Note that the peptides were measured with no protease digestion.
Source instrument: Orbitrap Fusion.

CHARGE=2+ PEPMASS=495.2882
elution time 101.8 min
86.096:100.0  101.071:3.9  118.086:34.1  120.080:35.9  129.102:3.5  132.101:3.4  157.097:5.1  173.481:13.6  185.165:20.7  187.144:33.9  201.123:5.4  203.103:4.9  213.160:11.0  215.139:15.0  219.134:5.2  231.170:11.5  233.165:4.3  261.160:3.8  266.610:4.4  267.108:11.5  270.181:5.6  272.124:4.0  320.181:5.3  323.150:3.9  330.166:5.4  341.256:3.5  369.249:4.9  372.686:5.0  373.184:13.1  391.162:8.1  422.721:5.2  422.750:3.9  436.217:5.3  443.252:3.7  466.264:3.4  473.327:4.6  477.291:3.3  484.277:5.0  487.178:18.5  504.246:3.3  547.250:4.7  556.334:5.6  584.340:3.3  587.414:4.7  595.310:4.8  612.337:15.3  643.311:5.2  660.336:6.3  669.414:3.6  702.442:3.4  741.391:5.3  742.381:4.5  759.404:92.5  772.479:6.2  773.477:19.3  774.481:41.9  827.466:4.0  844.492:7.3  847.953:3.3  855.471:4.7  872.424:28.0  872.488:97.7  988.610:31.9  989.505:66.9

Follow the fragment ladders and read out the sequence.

The precursor at m/z 495.2882 with charge 2+ has a neutral mass of 988.562 Da.

For the b series, read from the N-terminus and start from a proton (1.007):
b2 213.160: +212.153 = a mass that would fit L/I + V
b3 270.181: +57.021 = G
b4 369.249: +99.068 = V
b5 484.277: +115.028 = D
b6 612.337: +128.060 = Q
b7 759.404: +147.067 = F
b8 872.488: +113.084 = L/I
From the last b ion to the whole peptide (MH+ - H2O): 99.07 = V

So far the sequence reads [212.153 Da]GVDQFLV, with masses in place of the unread parts. Leu and Ile weigh the same, so both are written L.

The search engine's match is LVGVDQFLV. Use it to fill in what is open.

LV accounts for the 212.153 gap (calc. 212.152).
The whole peptide comes to 988.559 Da, against 988.562 measured.

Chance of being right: 0.99
Assigned peaks: 86.096 -> imm. L/I, 101.071 -> imm. Q, 118.086 -> y1, 120.080 -> imm. F, 129.102 -> int(VG-CO), 157.097 -> int(VG), 185.165 -> a2, 213.160 -> b2, 231.170 -> y2, 233.165 -> int(FL-CO), 261.160 -> int(FL), 270.181 -> b3, 272.124 -> int(GVD), 341.256 -> a4, 369.249 -> b4, 391.162 -> int(DQF), 466.264 -> b5-H2O, 484.277 -> b5, 504.246 -> int(DQFL), 584.340 -> a6, 595.310 -> b6-NH3, 612.337 -> b6, 741.391 -> b7-H2O, 742.381 -> b7-NH3, 759.404 -> b7, 844.492 -> a8, 872.488 -> b8